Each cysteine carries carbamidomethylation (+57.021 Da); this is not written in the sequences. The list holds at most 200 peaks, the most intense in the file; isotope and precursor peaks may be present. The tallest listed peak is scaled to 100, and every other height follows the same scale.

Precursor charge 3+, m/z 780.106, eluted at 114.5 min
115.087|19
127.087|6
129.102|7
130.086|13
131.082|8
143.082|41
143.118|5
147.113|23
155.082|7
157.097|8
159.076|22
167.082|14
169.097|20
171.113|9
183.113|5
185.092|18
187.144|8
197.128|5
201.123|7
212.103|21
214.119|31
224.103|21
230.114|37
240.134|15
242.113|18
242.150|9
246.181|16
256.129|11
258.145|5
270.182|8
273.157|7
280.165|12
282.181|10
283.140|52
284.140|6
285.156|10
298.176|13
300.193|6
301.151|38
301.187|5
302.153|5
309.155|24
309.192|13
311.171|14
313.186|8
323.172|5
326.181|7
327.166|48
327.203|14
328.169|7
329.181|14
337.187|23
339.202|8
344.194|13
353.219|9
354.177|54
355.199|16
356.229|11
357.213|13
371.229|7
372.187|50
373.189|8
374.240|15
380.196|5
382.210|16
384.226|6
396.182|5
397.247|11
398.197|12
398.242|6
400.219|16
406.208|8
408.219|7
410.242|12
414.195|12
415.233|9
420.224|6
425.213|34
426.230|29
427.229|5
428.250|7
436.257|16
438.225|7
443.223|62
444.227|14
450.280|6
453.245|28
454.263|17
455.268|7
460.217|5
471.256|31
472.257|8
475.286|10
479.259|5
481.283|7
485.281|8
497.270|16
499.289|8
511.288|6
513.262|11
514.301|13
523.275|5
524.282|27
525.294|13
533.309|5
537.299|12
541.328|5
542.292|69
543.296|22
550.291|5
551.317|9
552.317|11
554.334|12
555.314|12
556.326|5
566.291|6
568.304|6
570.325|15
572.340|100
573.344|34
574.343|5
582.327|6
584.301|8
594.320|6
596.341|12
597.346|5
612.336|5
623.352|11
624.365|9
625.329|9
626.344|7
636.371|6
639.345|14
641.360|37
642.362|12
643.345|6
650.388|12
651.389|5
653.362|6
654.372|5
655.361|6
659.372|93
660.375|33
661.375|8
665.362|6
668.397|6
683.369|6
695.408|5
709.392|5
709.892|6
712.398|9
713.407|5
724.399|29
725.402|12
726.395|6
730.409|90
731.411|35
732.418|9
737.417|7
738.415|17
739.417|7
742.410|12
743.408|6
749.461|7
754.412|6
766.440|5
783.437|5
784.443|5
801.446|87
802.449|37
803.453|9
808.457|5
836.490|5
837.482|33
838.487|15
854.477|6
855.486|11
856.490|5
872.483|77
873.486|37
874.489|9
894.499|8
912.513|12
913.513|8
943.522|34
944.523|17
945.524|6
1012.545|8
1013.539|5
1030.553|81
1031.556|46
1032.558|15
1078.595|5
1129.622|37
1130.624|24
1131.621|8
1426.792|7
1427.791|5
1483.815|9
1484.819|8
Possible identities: {"AAASAAVVTIGPSIVSAAAASPTQVK": "99%"}
Modified residues: none; Cleavages seen: 22 of 25; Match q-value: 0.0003; Measured neutral mass: 2337.296 Da; Order taken from the database: P12-I14
Fragment annotation:
115.087 a2+
127.087 int. GP-CO
129.102 y1-H2O+
130.086 y1-NH3+
131.082 int. AS-CO
143.082 b2+
143.118 int. AV-CO
147.113 y1+
155.082 int. GP
157.097 int. PS-CO
159.076 int. AS
167.082 int. PS-H2O
171.113 int. AV
183.113 int. VT-H2O
185.092 int. PS
201.123 int. VT
212.103 int. TQ-H2O
214.119 b3+
224.103 int. GPS-H2O
230.114 int. TQ
240.134 int. VSA-H2O
242.113 int. GPS
242.150 int. AAV
246.181 y2+
256.129 int. ASP
258.145 int. VSA
270.182 int. AVV
273.157 a4+
280.165 int. PSI-H2O
282.181 int. VVT-H2O
283.140 b4-H2O+
285.156 int. AAAA
298.176 int. PSI
300.193 int. VVT
301.151 b4+
302.153 b4+ isotope
309.155 int. PTQ-H2O
311.171 int. TQV-H2O
327.166 int. PTQ
328.169 int. PTQ isotope
329.181 int. TQV
344.194 a5+
354.177 b5-H2O+
355.199 int. IGPS
356.229 y3-H2O+
357.213 y3-NH3+
371.229 int. AVVT
372.187 b5+
373.189 b5+ isotope
374.240 y3+
397.247 int. PSIV
414.195 int. SPTQ
415.233 a6+
425.213 b6-H2O+
443.223 b6+
444.227 b6+ isotope
475.286 y4+
514.301 a7+
524.282 b7-H2O+
542.292 b7+
543.296 b7+ isotope
554.334 y5-H2O+
555.314 y5-NH3+
572.340 y5+
573.344 y5+ isotope
574.343 y5+ 2nd isotope
623.352 b8-H2O+
641.360 b8+
642.362 b8+ isotope
659.372 y6+
660.375 y6+ isotope
661.375 y6+ 2nd isotope
712.398 y7-H2O+
713.407 y7-H2O+ isotope
724.399 b9-H2O+
725.402 b9-H2O+ isotope
730.409 y7+
731.411 y7+ isotope
732.418 y7+ 2nd isotope
742.410 b9+
743.408 b9+ isotope
783.437 y8-H2O+
784.443 y8-H2O+ isotope
801.446 y8+
802.449 y8+ isotope
803.453 y8+ 2nd isotope
837.482 b10-H2O+
838.487 b10-H2O+ isotope
854.477 y9-H2O+
855.486 b10+
856.490 b10+ isotope
872.483 y9+
873.486 y9+ isotope
874.489 y9+ 2nd isotope
894.499 b11-H2O+
912.513 b11+
913.513 b11+ isotope
943.522 y10+
944.523 y10+ isotope
945.524 y10+ 2nd isotope
1012.545 y11-H2O+
1013.539 y11-H2O+ isotope
1030.553 y11+
1031.556 y11+ isotope
1032.558 y11+ 2nd isotope
1078.595 b13-H2O+
1129.622 y12+
1130.624 y12+ isotope
1131.621 y12+ 2nd isotope
1426.792 y15+
1427.791 y15+ isotope
1483.815 y16+
1484.819 y16+ isotope

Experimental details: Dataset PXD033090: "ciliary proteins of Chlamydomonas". The sample was obtained from Chlamydomonas reinhardtii. The study asks how different transition zone proteins control the protein composition of cilia in Chlamydomonas reinhardtii. Cilia were isolated from wild type and three transition zone mutants (tctn1, cep290, nphp4) and profiled by label-free proteomics. Conditions of this sample: strain: 21gr (CC-1690, mt+); genotype: wild type; material: cilia. Proteolytic enzyme: trypsin. How were the spectra acquired? On Q Exactive HF, using HCD.